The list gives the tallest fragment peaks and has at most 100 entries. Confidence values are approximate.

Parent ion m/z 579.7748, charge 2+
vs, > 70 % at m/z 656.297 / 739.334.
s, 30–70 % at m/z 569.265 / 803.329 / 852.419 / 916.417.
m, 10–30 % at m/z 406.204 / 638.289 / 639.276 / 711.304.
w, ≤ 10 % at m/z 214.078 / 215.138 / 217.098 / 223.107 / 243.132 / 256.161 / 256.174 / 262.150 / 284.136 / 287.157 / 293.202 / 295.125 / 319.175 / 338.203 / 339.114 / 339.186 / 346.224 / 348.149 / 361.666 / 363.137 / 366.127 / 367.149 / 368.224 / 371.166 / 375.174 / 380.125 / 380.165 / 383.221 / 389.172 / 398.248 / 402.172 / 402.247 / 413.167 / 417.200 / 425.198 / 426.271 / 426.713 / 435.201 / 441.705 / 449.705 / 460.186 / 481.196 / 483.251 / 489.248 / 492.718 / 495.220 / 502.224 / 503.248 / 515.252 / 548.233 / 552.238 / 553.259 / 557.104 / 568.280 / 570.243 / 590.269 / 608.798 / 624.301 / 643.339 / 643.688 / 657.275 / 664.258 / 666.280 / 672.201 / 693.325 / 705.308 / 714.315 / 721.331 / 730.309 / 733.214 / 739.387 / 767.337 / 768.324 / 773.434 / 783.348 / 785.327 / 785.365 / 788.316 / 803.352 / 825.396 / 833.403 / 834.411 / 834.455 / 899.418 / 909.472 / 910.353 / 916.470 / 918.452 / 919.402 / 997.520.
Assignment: ELLM[Oxidation]SYSGSR
How sure: confident, 99%
Calculated monoisotopic mass: 1157.5387 Da; Intensity explained: 63%; Backbone bonds with an ion: 8 of 9; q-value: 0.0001; Order not shown by the fragments: S9-R10
Fragment annotation: 262.150 -> y2, 319.175 -> y3, 406.204 -> y4, 569.265 -> y5, 656.297 -> y6, 803.329 -> y7, 402.172 -> y7²⁺, 916.417 -> y8, 515.252 -> y9²⁺, 243.132 -> b2, 503.248 -> b4, 389.172 -> y4-NH3, 552.238 -> y5-NH3, 638.289 -> y6-H2O, 639.276 -> y6-NH3, 739.334 -> y7-CH4SO, 785.327 -> y7-H2O, 852.419 -> y8-CH4SO, 449.705 -> y8-H2O²⁺, 483.251 -> y9-CH4SO²⁺, 338.203 -> b3-H2O, 833.403 -> b8-CH4SO, 215.138 -> a2

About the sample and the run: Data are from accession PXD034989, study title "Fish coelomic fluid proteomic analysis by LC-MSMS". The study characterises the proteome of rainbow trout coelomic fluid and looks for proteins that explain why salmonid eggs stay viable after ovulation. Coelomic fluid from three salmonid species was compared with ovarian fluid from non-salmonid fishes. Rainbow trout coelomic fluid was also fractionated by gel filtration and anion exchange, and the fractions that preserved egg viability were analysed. Proteolysis: trypsin. Note that the instrument was timsTOF Pro.